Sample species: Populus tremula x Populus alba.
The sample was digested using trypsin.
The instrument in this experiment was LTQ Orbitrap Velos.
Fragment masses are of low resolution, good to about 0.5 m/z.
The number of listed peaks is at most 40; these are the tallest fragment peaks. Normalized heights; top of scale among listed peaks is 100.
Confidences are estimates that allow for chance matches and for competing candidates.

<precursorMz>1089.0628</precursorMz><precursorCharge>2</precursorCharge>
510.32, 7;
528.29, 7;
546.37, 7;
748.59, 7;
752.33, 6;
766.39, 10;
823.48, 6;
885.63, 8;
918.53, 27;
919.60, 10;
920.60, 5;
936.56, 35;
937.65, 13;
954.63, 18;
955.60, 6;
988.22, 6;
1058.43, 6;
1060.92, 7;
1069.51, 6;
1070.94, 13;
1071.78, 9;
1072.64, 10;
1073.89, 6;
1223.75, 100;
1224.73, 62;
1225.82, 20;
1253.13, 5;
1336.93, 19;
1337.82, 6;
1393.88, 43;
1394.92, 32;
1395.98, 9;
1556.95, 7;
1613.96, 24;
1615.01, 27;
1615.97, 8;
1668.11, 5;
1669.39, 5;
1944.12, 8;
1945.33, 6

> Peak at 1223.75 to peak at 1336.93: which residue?
The difference is 113.18, which corresponds to leucine or isoleucine (L/I), residue mass 113.08.

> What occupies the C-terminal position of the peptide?
Lysine (K).

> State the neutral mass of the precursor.
2176.111 Da [(m/z − 1.00728) × 2].

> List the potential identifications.
TTFTIGYGLPLQDFLFESK, near certain, 99%

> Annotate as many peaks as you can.
mz,ion
510.32,y4
546.37,b5-18
766.39,b7-18
823.48,b8-18
885.63,y7
936.56,b9-18
937.65,b9-18 13C
954.63,b9
955.60,b9 13C
988.22,y17^2+
1223.75,y10
1224.73,y10 13C
1336.93,y11
1337.82,y11 13C
1393.88,y12
1394.92,y12 13C
1556.95,y13
1613.96,y14
1615.01,y14 13C
1668.11,b15
1944.12,b17